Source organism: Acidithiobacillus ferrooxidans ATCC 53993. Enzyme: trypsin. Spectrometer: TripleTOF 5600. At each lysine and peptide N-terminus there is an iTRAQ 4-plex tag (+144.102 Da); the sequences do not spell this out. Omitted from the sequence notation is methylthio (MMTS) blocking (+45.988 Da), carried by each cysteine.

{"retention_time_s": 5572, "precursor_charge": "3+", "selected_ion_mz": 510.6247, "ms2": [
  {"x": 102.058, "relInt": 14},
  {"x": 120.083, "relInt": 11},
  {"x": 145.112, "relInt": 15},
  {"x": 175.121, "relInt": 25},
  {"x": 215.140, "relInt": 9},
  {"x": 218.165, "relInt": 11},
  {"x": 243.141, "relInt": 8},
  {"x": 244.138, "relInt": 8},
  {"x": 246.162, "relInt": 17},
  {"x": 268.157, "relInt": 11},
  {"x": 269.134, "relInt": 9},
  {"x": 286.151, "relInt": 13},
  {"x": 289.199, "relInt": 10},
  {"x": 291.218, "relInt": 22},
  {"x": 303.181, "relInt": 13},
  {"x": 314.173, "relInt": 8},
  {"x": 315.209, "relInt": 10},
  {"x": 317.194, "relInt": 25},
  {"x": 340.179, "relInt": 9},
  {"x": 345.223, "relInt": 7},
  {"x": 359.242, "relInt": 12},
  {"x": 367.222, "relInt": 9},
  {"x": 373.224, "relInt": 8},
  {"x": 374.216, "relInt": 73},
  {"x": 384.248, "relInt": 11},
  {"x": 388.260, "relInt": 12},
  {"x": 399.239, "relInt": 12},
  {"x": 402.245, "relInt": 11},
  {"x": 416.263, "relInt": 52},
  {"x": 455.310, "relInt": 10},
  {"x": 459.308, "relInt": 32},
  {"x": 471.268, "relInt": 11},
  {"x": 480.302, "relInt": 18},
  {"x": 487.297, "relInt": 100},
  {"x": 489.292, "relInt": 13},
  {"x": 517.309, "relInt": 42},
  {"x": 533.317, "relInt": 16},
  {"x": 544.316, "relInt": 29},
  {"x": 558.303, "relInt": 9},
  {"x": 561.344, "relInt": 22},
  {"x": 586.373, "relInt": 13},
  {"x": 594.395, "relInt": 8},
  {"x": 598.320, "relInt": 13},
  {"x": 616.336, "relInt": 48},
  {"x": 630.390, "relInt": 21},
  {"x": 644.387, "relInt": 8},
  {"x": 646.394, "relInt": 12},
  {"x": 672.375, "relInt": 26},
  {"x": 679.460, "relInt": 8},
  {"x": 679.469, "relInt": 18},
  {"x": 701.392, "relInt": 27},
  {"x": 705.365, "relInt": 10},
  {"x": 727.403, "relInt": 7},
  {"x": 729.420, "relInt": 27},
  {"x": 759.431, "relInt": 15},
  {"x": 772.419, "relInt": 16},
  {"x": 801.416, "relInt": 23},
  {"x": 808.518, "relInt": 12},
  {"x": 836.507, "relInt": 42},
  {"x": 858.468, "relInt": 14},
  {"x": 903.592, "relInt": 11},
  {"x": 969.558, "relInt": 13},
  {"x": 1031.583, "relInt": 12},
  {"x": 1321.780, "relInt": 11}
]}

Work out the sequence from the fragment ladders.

Precursor (3+) at m/z 510.6247: neutral mass 1528.852 Da.

y ions in order from the C-terminus, measured from water plus a proton (19.018):
y1 175.121: +156.103 = R
y2 303.181: +128.060 = Q
y3 416.263: +113.082 = L/I
y5 616.336: +200.073 = maybe A + E; order not shown
y6 729.420: +113.084 = L/I
y7 858.468: +129.048 = E
Delta (MH+ - last y): 671.39 = unidentified residues

b ladder, read from the N-terminal end, beginning with a proton (1.007):
b1 246.162: +245.155 = T with the terminal +144.10
b2 317.194: +71.032 = A
b3 374.216: +57.022 = G
b4 487.297: +113.081 = L/I
b5 544.316: +57.019 = G
b6 672.375: +128.059 = Q
b7 801.416: +129.041 = E

So far the sequence reads TAGLGQEL(200.073 Da)LQR, with masses in place of the unread parts. Read L as L or I.

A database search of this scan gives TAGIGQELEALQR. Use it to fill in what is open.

200.073 Da is EA, whose residues add up to 200.080.
Whole peptide: calculated 1528.833 Da, measured 1528.852.

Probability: 90%
What each peak is: y1 175.121, a1 218.165, b1 246.162, y2-NH3 286.151, a2 289.199, y2 303.181, internal LEA 314.173, b2 317.194, b3 374.216, y3-NH3 399.239, y3 416.263, a4 459.308, b4 487.297, b5 544.316, y5-H2O 598.320, y5 616.336, a6 644.387, b6 672.375, y6 729.420, b7 801.416, y7 858.468